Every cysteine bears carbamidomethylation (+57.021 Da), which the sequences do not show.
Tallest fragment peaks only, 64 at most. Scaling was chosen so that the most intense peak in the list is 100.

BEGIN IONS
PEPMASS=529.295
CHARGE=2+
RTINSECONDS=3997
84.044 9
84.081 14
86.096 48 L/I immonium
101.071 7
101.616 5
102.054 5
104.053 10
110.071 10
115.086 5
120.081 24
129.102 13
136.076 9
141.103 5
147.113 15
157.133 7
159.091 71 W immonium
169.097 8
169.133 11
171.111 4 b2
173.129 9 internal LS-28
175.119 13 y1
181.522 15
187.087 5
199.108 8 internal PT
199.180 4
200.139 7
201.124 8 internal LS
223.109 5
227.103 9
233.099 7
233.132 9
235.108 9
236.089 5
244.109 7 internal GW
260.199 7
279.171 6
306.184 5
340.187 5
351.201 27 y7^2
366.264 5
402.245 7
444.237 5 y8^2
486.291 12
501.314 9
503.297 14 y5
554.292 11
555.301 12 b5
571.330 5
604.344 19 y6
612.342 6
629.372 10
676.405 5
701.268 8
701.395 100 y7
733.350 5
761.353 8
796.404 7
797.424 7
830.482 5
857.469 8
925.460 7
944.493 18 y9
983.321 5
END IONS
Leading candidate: IGWPTALSGR
Probability correct: 99%
Modified residues: none
Elemental formula: C48H76N14O13
Theoretical neutral mass: 1056.5716 Da
Bonds covered: 6 of 9
Protein match: RNA helicase (TGME49_313240, S8EUA0)
Location: 405-414
Species: Toxoplasma gondii
Order taken from the database: A6-G9

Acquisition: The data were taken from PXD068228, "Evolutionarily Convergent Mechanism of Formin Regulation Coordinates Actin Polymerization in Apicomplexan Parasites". The sample analysed here came from Toxoplasma gondii ME49. Enzymatic digestion was performed using trypsin. Instrument | Orbitrap Eclipse.